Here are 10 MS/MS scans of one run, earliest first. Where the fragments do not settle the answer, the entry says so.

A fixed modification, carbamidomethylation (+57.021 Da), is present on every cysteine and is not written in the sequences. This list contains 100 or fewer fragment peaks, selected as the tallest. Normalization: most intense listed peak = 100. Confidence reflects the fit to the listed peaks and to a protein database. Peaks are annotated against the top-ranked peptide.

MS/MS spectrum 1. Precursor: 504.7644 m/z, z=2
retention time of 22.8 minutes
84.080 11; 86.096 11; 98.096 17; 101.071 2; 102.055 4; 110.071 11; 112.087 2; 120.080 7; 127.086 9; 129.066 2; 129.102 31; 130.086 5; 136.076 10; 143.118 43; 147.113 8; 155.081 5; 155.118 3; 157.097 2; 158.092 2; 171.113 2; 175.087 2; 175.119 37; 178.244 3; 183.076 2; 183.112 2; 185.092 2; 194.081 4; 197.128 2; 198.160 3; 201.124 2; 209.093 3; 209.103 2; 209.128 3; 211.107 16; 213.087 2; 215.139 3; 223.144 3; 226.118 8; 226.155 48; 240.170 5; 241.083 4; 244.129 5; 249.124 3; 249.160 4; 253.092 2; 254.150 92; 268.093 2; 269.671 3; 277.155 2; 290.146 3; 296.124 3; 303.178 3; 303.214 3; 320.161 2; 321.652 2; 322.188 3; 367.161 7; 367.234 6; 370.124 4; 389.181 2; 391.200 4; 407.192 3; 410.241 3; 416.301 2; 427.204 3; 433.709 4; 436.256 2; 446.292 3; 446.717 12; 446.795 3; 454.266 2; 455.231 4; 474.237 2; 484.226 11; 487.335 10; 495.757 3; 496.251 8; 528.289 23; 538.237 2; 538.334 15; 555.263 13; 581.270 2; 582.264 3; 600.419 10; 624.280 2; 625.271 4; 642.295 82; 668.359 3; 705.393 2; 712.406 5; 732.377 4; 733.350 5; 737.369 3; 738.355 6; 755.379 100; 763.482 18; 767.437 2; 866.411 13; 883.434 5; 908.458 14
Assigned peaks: 86.096 [imm L/I]; 98.096 [a1]; 101.071 [imm Q]; 110.071 [imm H]; 112.087 [imm R-NH3]; 129.066 [internal AG]; 158.092 [y1-NH3]; 175.119 [y1]; 183.112 [internal IS-H2O]; 201.124 [internal IS]; 226.155 [a2]; 253.092 [internal HD]; 254.150 [b2]; 290.146 [y2]; 321.652 [y6²⁺]; 367.234 [b3]; 427.204 [y3]; 433.709 [y8-NH3²⁺]; 436.256 [b4-H2O]; 454.266 [b4]; 484.226 [y4]; 495.757 [precursor-H2O²⁺]; 496.251 [precursor-NH3²⁺]; 538.237 [y5-NH3]; 555.263 [y5]; 624.280 [y6-H2O]; 625.271 [y6-NH3]; 642.295 [y6]; 737.369 [y7-H2O]; 738.355 [y7-NH3]; 755.379 [y7]; 866.411 [y8-NH3]; 883.434 [y8]
Leading candidate: [+26.0157]-VQISAGHDR
Probability correct: 90%
Alternatives: none
Modifications: an acetaldehyde adduct on the N-terminus; Species: Prevotella intermedia; Measured neutral mass: 1007.514 Da

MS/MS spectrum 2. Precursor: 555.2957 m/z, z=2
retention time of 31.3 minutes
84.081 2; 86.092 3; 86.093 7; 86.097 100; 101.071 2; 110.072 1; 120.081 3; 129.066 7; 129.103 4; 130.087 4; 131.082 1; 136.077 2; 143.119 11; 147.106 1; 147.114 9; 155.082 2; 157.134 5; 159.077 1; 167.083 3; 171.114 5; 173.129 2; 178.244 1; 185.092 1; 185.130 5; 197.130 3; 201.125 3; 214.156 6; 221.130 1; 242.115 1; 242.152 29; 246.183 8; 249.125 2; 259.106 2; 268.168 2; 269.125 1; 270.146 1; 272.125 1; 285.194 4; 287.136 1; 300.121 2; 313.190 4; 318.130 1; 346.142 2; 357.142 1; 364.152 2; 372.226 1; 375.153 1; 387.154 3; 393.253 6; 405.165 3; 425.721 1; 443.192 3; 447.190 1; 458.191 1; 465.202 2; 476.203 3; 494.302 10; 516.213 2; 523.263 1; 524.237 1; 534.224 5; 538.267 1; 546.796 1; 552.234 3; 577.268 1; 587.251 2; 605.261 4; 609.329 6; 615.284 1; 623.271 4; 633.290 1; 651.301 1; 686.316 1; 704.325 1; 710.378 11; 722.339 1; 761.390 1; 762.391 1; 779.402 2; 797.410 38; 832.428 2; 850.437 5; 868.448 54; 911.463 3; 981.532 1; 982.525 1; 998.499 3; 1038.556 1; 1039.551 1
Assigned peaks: 84.081 [imm K-NH3]; 86.097 [imm L/I]; 101.071 [a2]; 120.081 [imm F]; 129.066 [b2]; 129.103 [y1-H2O]; 130.087 [y1-NH3]; 131.082 [internal AS-CO]; 143.119 [internal GI-CO]; 147.114 [y1]; 157.134 [internal IA-CO]; 159.077 [internal AS]; 171.114 [internal GI]; 185.130 [internal IA]; 214.156 [a3]; 221.130 [internal TF-CO]; 242.152 [b3]; 246.183 [y2]; 249.125 [internal TF]; 285.194 [a4]; 300.121 [internal TDT-H2O]; 313.190 [b4]; 318.130 [internal TDT]; 346.142 [internal DTF-H2O]; 364.152 [internal DTF]; 375.153 [internal ASTD]; 393.253 [y3]; 405.165 [internal STDT]; 425.721 [y8-H2O²⁺]; 465.202 [internal TDTF]; 494.302 [y4]; 609.329 [y5]; 710.378 [y6]; 779.402 [y7-H2O]; 797.410 [y7]; 850.437 [y8-H2O]; 868.448 [y8]; 981.532 [y9]; 1038.556 [y10]; 1039.551 [y10 13C]
Leading candidate: AGIASTDTFVK
Probability correct: 75%
Alternatives: something else (confidence 25%)
Measured neutral mass: 1108.577 Da

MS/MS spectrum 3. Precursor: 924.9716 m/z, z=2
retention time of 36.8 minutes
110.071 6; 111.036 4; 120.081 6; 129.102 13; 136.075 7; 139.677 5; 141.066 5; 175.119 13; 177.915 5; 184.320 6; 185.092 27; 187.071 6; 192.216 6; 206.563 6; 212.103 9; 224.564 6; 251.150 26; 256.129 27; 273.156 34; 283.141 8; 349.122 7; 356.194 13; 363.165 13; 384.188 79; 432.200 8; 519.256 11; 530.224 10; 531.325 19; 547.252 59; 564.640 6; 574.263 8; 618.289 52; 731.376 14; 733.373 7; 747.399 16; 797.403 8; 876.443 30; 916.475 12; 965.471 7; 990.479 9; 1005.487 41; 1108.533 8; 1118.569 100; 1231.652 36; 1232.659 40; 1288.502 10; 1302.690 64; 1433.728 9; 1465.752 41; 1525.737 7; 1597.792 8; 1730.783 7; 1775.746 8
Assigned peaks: 129.102 [y1-H2O]; 136.075 [imm Y]; 185.092 [b2]; 256.129 [b3]; 356.194 [a4]; 363.165 [internal AQY]; 384.188 [b4]; 519.256 [a5]; 530.224 [b5-NH3]; 531.325 [y4]; 547.252 [b5]; 618.289 [b6]; 731.376 [b7]; 747.399 [y6]; 797.403 [y13²⁺]; 876.443 [y7]; 1005.487 [y8]; 1118.569 [y9]; 1231.652 [y10]; 1232.659 [y10 13C]; 1302.690 [y11]; 1465.752 [y12]
Leading candidate: [+26.0157]-TGAQYAILEESEVREK
Probability correct: 85%
Alternatives: something else (confidence 15%)
Modifications: an acetaldehyde adduct on the N-terminus; Measured neutral mass: 1847.929 Da

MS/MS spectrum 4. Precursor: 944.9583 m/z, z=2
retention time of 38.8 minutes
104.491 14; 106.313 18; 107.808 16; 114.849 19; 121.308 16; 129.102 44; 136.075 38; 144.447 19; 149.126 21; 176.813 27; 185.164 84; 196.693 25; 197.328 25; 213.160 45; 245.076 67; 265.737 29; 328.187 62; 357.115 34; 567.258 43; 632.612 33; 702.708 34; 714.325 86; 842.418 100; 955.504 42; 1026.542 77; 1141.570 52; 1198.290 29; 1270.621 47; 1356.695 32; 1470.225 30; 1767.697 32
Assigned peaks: 136.075 [imm Y]; 185.164 [a2]; 213.160 [b2]; 245.076 [internal DE]; 328.187 [b3]; 567.258 [y4]; 714.325 [y5]; 842.418 [y6]; 955.504 [y7]; 1026.542 [y8]; 1141.570 [y9]
Leading candidate: LVDEYQDAIKFTM[+31.9898]QR
Probability correct: 85%
Alternatives: something else (confidence 15%)
Modifications: dioxidation on M13; Measured neutral mass: 1887.902 Da

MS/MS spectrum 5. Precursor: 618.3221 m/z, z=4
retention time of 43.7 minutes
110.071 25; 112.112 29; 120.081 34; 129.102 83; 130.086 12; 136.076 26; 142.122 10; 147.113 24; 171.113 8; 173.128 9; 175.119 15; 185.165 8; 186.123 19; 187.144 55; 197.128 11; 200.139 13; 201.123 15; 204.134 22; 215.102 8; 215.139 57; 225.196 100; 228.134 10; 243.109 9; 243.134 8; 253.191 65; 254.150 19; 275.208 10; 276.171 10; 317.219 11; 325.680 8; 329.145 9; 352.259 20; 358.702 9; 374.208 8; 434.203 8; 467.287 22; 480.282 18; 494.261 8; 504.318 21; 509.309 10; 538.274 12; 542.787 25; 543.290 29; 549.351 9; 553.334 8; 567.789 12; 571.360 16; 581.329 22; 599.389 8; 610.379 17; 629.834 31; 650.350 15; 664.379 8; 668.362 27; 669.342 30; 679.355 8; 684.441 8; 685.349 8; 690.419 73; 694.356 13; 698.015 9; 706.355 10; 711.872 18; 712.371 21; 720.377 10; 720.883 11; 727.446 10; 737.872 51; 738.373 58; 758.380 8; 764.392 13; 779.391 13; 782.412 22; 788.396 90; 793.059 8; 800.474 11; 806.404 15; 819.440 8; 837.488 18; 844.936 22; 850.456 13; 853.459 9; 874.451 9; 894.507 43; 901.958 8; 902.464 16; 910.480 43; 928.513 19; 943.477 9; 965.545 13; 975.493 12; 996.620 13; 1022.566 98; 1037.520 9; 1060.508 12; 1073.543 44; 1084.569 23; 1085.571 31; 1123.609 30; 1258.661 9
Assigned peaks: 112.112 [a1]; 120.081 [imm F]; 129.102 [y1-H2O]; 130.086 [y1-NH3]; 136.076 [imm Y]; 147.113 [y1]; 225.196 [a2]; 253.191 [b2]; 275.208 [y2]; 329.145 [internal VDN]; 352.259 [b3]; 467.287 [b4]; 509.309 [y4]; 553.334 [a5]; 581.329 [b5]; 629.834 [y11²⁺]; 650.350 [b6-H2O]; 668.362 [b6]; 669.342 [y5]; 685.349 [y12-H2O²⁺]; 694.356 [y12²⁺]; 737.872 [y13²⁺]; 738.373 [y13²⁺ 13C]; 764.392 [b7-H2O]; 779.391 [y14-H2O²⁺]; 782.412 [b7]; 788.396 [y14²⁺]; 844.936 [b16²⁺]; 853.459 [y7]; 901.958 [y16²⁺]; 902.464 [y16²⁺ 13C]; 910.480 [y8]; 1073.543 [y9]; 1258.661 [y11]
Leading candidate: [+26.0157]-LIVDNSNITSEGKYGAICSFKK
Probability correct: 85%
Alternatives: something else (confidence 15%)
Modifications: an acetaldehyde adduct on the N-terminus; Measured neutral mass: 2469.259 Da

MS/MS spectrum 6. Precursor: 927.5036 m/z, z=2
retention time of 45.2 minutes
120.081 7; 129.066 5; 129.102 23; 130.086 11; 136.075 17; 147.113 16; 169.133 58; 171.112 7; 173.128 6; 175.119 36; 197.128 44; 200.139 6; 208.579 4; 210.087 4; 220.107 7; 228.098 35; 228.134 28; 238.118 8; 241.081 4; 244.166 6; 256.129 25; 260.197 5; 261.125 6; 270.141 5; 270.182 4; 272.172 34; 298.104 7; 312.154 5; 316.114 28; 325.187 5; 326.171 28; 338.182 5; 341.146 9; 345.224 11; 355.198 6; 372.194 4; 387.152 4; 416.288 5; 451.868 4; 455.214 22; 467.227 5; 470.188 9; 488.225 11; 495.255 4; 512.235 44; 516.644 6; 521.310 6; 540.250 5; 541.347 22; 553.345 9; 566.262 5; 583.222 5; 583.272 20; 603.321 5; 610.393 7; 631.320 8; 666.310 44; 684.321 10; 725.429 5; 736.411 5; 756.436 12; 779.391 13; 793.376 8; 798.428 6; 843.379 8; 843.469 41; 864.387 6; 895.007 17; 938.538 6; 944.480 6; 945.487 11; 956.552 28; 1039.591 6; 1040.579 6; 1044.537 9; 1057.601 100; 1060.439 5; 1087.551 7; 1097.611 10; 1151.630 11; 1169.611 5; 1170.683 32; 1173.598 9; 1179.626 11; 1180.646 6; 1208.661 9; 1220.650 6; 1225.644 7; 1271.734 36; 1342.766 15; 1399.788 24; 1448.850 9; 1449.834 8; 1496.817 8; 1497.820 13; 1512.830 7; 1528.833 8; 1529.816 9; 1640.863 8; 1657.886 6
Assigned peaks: 129.066 [internal GA]; 169.133 [a2]; 171.112 [internal VA]; 175.119 [y1]; 197.128 [b2]; 270.182 [internal VAV]; 298.104 [internal EEG-H2O]; 316.114 [internal EEG]; 326.171 [b3]; 345.224 [y3]; 387.152 [internal EEGA]; 455.214 [b4]; 512.235 [b5]; 541.347 [y5]; 583.272 [b6]; 666.310 [b7-H2O]; 684.321 [b7]; 756.436 [y7]; 779.391 [b8-H2O]; 843.469 [y8]; 938.538 [y9-H2O]; 956.552 [y9]; 1039.591 [y10-H2O]; 1040.579 [y10-NH3]; 1057.601 [y10]; 1170.683 [y11]; 1271.734 [y12]; 1342.766 [y13]; 1399.788 [y14]; 1528.833 [y15]; 1657.886 [y16]
Leading candidate: [+26.0157]-AVEEGATITLSNTPVAVR
Probability correct: 85%
Alternatives: something else (confidence 15%)
Modifications: an acetaldehyde adduct on the N-terminus; Measured neutral mass: 1852.993 Da

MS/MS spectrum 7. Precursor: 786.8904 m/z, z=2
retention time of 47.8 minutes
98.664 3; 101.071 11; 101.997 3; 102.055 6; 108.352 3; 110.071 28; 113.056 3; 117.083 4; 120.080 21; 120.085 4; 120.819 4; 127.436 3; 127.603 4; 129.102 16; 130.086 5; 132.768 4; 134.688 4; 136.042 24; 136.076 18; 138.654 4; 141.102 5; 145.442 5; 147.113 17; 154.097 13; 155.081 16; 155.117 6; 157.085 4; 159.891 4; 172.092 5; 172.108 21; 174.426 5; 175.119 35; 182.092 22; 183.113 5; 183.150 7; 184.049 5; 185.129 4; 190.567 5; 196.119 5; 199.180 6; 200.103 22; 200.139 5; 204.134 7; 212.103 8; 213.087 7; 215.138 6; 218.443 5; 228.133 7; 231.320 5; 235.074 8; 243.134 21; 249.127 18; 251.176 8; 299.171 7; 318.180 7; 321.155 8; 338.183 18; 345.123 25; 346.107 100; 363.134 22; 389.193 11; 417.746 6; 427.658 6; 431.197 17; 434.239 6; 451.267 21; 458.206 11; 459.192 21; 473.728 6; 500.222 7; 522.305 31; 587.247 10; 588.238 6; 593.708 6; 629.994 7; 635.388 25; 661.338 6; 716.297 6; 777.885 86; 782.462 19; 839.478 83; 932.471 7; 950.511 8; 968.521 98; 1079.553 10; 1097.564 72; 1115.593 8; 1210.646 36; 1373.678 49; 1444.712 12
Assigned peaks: 101.071 [a1]; 102.055 [imm E]; 120.080 [imm F]; 136.076 [imm Y]; 172.108 [a2]; 175.119 [y1]; 182.092 [b2-H2O]; 185.129 [internal LA]; 200.103 [b2]; 215.138 [internal LE-CO]; 235.074 [internal AM[+31.9898]]; 243.134 [internal LE]; 318.180 [internal GFL]; 321.155 [y2-NH3]; 338.183 [y2]; 345.123 [b3-H2O]; 346.107 [b3-NH3]; 363.134 [b3]; 434.239 [y3-NH3]; 451.267 [y3]; 458.206 [b4-H2O]; 459.192 [b4-NH3]; 522.305 [y4]; 587.247 [b5-H2O]; 588.238 [b5-NH3]; 635.388 [y5]; 716.297 [b6-H2O]; 777.885 [precursor-H2O²⁺]; 782.462 [y6]; 839.478 [y7]; 950.511 [y8-H2O]; 968.521 [y8]; 1079.553 [y9-H2O]; 1097.564 [y9]; 1210.646 [y10]; 1373.678 [y11]; 1444.712 [y12]
Leading candidate: QAM[+31.9898]LEEGFLALYR
Probability correct: 90%
Alternatives: none
Modifications: dioxidation on M3; Species: Prevotella intermedia; Measured neutral mass: 1571.766 Da

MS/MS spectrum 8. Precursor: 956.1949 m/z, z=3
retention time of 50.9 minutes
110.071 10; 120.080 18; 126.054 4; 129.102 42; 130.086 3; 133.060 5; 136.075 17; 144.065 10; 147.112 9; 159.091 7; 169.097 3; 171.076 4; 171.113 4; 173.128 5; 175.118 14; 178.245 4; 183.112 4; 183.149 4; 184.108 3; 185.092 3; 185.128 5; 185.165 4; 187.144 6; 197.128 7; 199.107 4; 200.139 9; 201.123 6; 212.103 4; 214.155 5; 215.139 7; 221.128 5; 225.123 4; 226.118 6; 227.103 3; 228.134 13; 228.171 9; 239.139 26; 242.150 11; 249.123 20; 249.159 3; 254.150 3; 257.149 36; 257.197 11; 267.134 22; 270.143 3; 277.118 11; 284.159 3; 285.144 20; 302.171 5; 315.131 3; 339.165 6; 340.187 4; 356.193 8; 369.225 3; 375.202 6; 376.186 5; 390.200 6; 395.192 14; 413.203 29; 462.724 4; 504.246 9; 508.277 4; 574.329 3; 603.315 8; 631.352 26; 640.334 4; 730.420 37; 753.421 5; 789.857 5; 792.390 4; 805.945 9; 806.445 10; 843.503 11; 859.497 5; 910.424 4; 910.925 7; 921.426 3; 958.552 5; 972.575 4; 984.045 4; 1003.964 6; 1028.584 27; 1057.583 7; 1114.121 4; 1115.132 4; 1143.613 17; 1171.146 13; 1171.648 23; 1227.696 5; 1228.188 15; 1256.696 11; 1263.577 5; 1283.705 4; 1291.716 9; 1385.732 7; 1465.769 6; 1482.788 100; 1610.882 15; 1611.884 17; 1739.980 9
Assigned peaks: 120.080 [imm F]; 144.065 [a1]; 175.118 [y1]; 185.128 [internal IA]; 199.107 [internal PE-CO]; 200.139 [internal IN-CO]; 214.155 [internal IQ-CO]; 227.103 [internal PE]; 228.134 [internal IN]; 228.171 [internal VK]; 242.150 [internal IQ]; 249.123 [internal FE-CO]; 257.149 [a2]; 257.197 [internal KK]; 267.134 [b2-H2O]; 277.118 [internal FE]; 285.144 [b2]; 340.187 [internal PEL]; 356.193 [internal QIN]; 375.202 [internal NIF]; 376.186 [internal FEV]; 390.200 [internal IFE]; 395.192 [b3-H2O]; 413.203 [b3]; 504.246 [internal NIFE]; 508.277 [b4-H2O]; 574.329 [y5]; 631.352 [y6]; 640.334 [b5]; 730.420 [y7]; 753.421 [b6]; 805.945 [b13²⁺]; 806.445 [b13²⁺ 13C]; 843.503 [y8]; 984.045 [y18²⁺]; 1028.584 [y10]; 1057.583 [y19²⁺]; 1114.121 [y20²⁺]; 1143.613 [y11]; 1171.146 [y21²⁺]; 1171.648 [y21²⁺ 13C]; 1227.696 [y22²⁺]; 1256.696 [b10]; 1291.716 [y23²⁺]; 1385.732 [y13]; 1465.769 [y14-NH3]; 1482.788 [y14]; 1610.882 [b13]; 1611.884 [b13 13C]
Leading candidate: [+42.0106]-EIQINIFEVKKPELDANIVGTNIAR
Probability correct: 70%
Alternatives: something else (confidence 30%)
Measured neutral mass: 2865.563 Da

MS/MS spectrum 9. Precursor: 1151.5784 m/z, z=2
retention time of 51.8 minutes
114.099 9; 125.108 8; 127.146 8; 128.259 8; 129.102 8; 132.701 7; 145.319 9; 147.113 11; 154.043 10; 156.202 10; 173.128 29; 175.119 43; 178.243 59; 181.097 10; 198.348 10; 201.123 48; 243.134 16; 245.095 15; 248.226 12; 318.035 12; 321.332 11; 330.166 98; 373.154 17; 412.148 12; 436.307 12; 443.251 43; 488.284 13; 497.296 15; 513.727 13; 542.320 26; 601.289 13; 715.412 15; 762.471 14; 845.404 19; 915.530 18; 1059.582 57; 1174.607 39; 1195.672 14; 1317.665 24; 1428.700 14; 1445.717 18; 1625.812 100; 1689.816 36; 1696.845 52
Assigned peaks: 173.128 [a2]; 175.119 [y1]; 201.123 [b2]; 243.134 [internal LE]; 245.095 [internal PM[+15.9949]]; 330.166 [b3]; 373.154 [internal PM[+15.9949]Q]; 443.251 [b4]; 488.284 [y4]; 542.320 [b5]; 715.412 [y6]; 845.404 [y15²⁺]; 915.530 [y8]; 1059.582 [y10]; 1174.607 [y11]; 1317.665 [y12]; 1428.700 [y13-NH3]; 1445.717 [y13]; 1625.812 [y15-CH4SO]; 1689.816 [y15]; 1696.845 [y16-CH4SO]
Leading candidate: SLELVAPM[+15.9949]QE[+14.0157]DGSSLLNVVDR
Probability correct: 85%
Alternatives: SLELVAP[+15.9949]MQE[+14.0157]DGSSLLNVVDR (confidence 5%)
The site of the modification is ambiguous.
Modifications: oxidation on M8 and methylation on E10; Species: Prevotella intermedia; Measured neutral mass: 2301.142 Da

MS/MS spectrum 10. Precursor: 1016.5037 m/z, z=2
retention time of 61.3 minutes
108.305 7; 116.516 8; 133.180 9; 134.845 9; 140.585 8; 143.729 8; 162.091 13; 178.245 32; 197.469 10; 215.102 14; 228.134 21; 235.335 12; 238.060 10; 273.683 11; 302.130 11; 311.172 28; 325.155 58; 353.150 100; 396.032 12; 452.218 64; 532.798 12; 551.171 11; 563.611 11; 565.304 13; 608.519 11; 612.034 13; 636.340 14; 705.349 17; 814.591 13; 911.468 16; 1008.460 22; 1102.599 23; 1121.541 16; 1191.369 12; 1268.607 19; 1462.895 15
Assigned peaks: 162.091 [a1]; 325.155 [a2]; 353.150 [b2]; 452.218 [b3]; 565.304 [b4]; 636.340 [b5]; 705.349 [y6]; 911.468 [b7]; 1008.460 [y9]; 1121.541 [y10]; 1268.607 [y11]
Leading candidate: [+26.0157]-YYVLAQFLTSDNQTTNK
Probability correct: 90%
Alternatives: none
Modifications: an acetaldehyde adduct on the N-terminus; Measured neutral mass: 2030.993 Da

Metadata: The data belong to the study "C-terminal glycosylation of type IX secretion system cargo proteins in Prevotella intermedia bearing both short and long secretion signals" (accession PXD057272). The sample was taken from Prevotella intermedia ATCC 25611 = DSM 20706. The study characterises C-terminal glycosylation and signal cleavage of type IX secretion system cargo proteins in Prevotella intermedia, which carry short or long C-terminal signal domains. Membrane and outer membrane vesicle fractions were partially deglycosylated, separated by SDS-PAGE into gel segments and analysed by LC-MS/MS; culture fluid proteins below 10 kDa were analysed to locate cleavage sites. Peptides were produced with trypsin as the protease. Spectra were acquired on Orbitrap Fusion Lumos.